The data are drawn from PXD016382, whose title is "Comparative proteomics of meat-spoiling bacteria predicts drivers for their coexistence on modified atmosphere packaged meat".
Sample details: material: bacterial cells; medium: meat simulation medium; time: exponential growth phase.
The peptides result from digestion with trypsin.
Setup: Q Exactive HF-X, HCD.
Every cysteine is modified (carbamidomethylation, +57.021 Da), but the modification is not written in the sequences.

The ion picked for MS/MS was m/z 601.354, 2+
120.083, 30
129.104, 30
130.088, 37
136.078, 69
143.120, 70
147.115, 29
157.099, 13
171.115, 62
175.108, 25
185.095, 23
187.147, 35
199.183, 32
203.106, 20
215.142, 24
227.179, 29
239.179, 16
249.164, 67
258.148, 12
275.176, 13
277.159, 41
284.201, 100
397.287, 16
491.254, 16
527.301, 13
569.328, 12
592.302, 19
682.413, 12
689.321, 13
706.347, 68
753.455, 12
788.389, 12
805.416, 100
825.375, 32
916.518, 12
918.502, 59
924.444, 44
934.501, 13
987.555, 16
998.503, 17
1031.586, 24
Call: GILLVNTSEQK
Conf.: high
Modifications: none; Explained intensity: 58%; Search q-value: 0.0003; Taxon: Brochothrix thermosphacta; Neutral mass: 1200.693 Da; Order not fixed by the main ion series: G1-I2, S8-E9
Annotated peaks: 129.104 y1-H2O; 130.088 y1-NH3; 143.120 a2; 147.115 y1; 171.115 b2; 199.183 IL-CO internal; 227.179 IL internal; 258.148 y2-NH3; 275.176 y2; 284.201 b3; 397.287 b4; 491.254 y4; 592.302 y5; 689.321 y6-NH3; 706.347 y6; 788.389 y7-NH3; 805.416 y7; 918.502 y8; 1031.586 y9